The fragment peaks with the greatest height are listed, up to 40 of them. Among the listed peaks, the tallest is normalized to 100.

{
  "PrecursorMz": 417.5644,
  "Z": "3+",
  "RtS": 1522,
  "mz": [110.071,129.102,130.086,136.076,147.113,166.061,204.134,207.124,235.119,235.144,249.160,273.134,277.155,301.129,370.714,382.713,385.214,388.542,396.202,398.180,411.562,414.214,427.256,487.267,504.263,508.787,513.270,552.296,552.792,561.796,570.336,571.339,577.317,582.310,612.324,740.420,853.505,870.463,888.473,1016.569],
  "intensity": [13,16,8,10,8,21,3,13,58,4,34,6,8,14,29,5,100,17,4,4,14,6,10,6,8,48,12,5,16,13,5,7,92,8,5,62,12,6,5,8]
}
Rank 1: PHYIPRPWGK
Est. probability: 99%
PTMs: none | Precursor error: -0.5 ppm | Explained intensity: 84% | Cleavages seen: 7 of 9 | Observed mass: 1249.671 Da
Marked peaks:
y(1): 147.113
y(2): 204.134
y(4): 487.267
y(6): 740.420
y(6)(2+): 370.714
y(7): 853.505
y(7)(2+): 427.256
y(8): 1016.569
y(8)(2+): 508.787
y(9)(2+): 577.317
y(9)(3+): 385.214
b(2): 235.119
b(3): 398.180
b(6)(2+): 382.713
b(9)(2+): 552.792
y(1)-H2O: 129.102
y(1)-NH3: 130.086
a(2): 207.124
p-H2O(3+): 411.562
int YI-CO: 249.160
int HY-CO: 273.134
int YI: 277.155
int HY: 301.129
int HYI: 414.214
Imm-H: 110.071
Imm-Y: 136.076

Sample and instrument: Sample conditions: run type: standard. Fragmented by HCD. Origin: chemical peptide synthesis.